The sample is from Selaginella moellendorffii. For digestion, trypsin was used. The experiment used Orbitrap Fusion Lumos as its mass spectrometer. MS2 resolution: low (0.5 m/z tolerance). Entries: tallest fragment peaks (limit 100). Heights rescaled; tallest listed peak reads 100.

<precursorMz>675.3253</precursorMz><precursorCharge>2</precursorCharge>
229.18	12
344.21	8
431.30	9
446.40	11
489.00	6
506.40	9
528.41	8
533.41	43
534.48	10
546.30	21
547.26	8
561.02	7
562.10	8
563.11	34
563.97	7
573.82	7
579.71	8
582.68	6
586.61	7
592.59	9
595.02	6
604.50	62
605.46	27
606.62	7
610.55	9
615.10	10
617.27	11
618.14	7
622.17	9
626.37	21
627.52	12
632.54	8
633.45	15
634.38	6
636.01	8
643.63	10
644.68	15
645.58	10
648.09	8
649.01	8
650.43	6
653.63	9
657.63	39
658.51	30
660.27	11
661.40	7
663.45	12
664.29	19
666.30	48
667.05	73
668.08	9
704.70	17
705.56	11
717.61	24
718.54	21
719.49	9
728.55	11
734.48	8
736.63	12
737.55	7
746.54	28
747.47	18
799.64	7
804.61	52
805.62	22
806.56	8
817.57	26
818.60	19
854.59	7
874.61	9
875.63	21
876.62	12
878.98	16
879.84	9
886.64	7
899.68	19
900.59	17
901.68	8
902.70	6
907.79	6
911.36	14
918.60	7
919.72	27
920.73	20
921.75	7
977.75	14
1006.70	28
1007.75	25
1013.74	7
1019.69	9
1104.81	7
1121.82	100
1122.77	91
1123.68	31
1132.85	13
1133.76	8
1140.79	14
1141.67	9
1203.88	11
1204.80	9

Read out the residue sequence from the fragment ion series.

Precursor at m/z 675.3253 and 2+, hence neutral mass 1348.636 Da.

Reading the y ions from the C-terminus, with water plus a proton (19.018) as the start:
y 446.40: +427.38 = residues not identified by this step
y 533.41: +87.01 = S
y 604.50: +71.09 = A
y 717.61: +113.11 = L/I
y 804.61: +87.00 = S
y 919.72: +115.11 = D
y 1006.70: +86.98 = S
y 1121.82: +115.12 = D
Mass difference, last y ion to MH+: 227.82 = a gap that could be D + L/I, or E + V, or M + P, or N + N

b ions: N-terminus first, starting mass one proton (1.007):
b2 229.18: +228.17 = a gap that could be D + L/I, or E + V, or M + P, or N + N
b3 344.21: +115.03 = D
b4 431.30: +87.09 = S
b5 546.30: +115.00 = D
b6 633.45: +87.15 = S
b7 746.54: +113.09 = L/I
b8 817.57: +71.03 = A
b10 1019.69: +202.12 = a gap that could be A + M, or C + V, or D + S, or T + T
From the last b ion up to MH+ less water: 311.94 = possibly R + R

Across the two ladders, b 1019.69 to the complement of y 446.40: 115.44 = D

Together the steps give <228.17>DSDSLASD<311.94>, with each open stretch written as its mass. Read L as L or I.

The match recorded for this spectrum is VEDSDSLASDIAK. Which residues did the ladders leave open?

- VE: calculated 228.111, observed 228.17
- IAK: calculated 312.216, observed 311.94
The peptide's calculated mass is 1348.636 Da.

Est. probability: 99%
Marked peaks:
ion	m/z
b2	229.18
b3	344.21
b4	431.30
y4	446.40
b5-H2O	528.41
y5	533.41
y5 13C	534.48
b5	546.30
b5 13C	547.26
y6-H2O	586.61
y6	604.50
y6 13C	605.46
b6	633.45
b6 13C	634.38
p-H2O 2+	666.30
y7	717.61
b7-H2O	728.55
b7	746.54
b8-H2O	799.64
y8	804.61
y8 13C	805.62
b8	817.57
b9-H2O	886.64
y9	919.72
y9 13C	920.73
y10	1006.70
b10	1019.69
y11	1121.82